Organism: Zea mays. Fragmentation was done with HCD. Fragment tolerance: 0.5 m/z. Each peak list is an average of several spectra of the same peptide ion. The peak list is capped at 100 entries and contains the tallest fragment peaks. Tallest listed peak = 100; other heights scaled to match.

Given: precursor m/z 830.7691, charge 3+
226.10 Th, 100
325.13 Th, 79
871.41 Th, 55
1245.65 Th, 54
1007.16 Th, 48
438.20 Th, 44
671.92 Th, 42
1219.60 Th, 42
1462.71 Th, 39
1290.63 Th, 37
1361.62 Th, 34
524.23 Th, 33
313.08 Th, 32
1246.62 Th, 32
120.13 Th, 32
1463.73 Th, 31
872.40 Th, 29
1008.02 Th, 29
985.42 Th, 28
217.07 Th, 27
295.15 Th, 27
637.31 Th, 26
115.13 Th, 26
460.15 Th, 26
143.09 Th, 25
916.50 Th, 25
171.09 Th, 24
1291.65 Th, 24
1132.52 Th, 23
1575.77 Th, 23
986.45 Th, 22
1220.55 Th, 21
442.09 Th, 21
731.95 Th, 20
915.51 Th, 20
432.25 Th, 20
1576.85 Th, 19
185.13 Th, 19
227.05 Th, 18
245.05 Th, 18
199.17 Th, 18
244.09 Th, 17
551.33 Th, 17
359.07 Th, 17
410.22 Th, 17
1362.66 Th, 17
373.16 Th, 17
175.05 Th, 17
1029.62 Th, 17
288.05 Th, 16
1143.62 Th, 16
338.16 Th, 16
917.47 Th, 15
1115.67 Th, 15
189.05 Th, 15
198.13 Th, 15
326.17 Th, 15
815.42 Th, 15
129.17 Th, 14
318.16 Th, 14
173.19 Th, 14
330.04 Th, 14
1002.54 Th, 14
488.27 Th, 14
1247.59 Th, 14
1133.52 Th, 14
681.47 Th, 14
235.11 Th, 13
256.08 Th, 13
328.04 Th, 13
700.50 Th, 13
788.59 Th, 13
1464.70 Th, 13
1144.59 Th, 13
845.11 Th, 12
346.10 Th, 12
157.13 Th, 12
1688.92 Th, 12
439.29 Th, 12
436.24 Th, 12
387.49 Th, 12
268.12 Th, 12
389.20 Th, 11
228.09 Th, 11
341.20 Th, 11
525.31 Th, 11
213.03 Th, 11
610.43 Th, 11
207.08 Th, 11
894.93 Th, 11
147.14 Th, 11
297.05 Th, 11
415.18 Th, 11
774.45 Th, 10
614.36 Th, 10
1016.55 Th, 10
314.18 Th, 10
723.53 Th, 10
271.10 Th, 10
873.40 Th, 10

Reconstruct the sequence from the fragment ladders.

Neutral mass 2489.285 Da (precursor m/z 830.7691, 3+).

y series | from C-terminus | start H2O + H+ (19.018):
y1 175.05: +156.03 = R
y2 338.16: +163.11 = Y
y3 524.23: +186.07 = W
y4 637.31: +113.08 = L/I
y5 774.45: +137.14 = H
y6 871.41: +96.96 = P
y7 985.42: +114.01 = N
y8 1132.52: +147.10 = F
y9 1219.60: +87.08 = S
y10 1290.63: +71.03 = A
y11 1361.62: +70.99 = A
y12 1462.71: +101.09 = T
y13 1575.77: +113.06 = L/I
y14 1688.92: +113.15 = L/I
Going from the last y ion to the whole peptide (MH+): 801.37 = a gap, left open

The b-ion series, read from the N-terminus, with a start of 1.007 (one proton):
b2 143.09: +142.08 = tentatively A + A
b3 244.09: +101.00 = T
b? 915.51: +671.42 = a gap, left open

The complement of y 1688.92 lies 558.29 from b 244.09: a gap, left open

Sequence with mass gaps: (142.08 Da)T(558.29 Da)LLTAASFNPHLWYR. L = Leu or Ile.

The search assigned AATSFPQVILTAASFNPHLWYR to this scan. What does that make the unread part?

Gap 142.08 -> AA (142.074)
Gap 558.29 -> SFPQV (558.280)
Whole peptide: calculated 2489.286 Da, measured 2489.285.

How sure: 0.99
Fragment matches: b3-18 226.10 | y6 871.41 | y17^2 1007.16 | y17^3 671.92 | y9 1219.60 | y12 1462.71 | y10 1290.63 | y11 1361.62 | y3 524.23 | b4-18 313.08 | immonium F 120.13 | y12 isotope 1463.73 | y6 isotope 872.40 | y7 985.42 | y4 637.31 | a2 115.13 | b5-18 460.15 | b2 143.09 | y10 isotope 1291.65 | y8 1132.52 | y13 1575.77 | y7 isotope 986.45 | y9 isotope 1220.55 | y12^2 731.95 | b9 915.51 | y13 isotope 1576.85 | b3 244.09 | y11 isotope 1362.66 | y1 175.05 | y2 338.16 | y8 isotope 1133.52 | y11^2 681.47 | y13^2 788.59 | y14^2 845.11 | y1-18 157.13 | y14 1688.92 | y6^2 436.24 | y3 isotope 525.31 | y9^2 610.43 | y15^2 894.93 | y5 774.45